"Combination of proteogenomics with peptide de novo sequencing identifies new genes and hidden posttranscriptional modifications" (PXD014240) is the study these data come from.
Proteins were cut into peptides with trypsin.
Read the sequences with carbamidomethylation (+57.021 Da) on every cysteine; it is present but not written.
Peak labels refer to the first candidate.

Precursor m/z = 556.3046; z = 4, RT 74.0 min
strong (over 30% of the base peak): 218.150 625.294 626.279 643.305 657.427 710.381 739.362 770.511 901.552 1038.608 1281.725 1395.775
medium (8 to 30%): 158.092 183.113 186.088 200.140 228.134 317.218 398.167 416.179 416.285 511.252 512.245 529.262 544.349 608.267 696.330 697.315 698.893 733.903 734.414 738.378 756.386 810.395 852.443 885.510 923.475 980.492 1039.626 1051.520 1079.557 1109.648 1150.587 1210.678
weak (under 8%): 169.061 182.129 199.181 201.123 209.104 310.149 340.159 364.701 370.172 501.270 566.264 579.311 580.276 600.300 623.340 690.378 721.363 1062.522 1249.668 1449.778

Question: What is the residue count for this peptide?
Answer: Length: 21 residues.

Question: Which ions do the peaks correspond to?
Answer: int AN-CO 158.09, int AN 186.09, a2 200.14, y2-NH3 201.12, int AH 209.10, y2 218.15, b2 228.13, int TAH 310.15, y3 317.22, int KGDD 416.18, y4 416.29, b5-NH3 511.25, y5 544.35, b6-H2O 625.29, b6-NH3 626.28, b6 643.31, y6 657.43, y14++ 733.90, b7-H2O 738.38, b7-NH3 739.36, b7 756.39, y7 770.51, b8-NH3 810.40, y8 901.55, y9 1038.61, y10 1109.65, y12 1281.73, y13 1395.78, y14-NH3 1449.78

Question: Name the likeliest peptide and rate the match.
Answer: QVKGDDIANATAHMLLQVVAK, probability 99%

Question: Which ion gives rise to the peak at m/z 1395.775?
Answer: What appears at m/z 1395.775 is y13, namely the last 13 residues (NATAHMLLQVVAK), charge 1+.

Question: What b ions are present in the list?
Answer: b2, b6 and b7.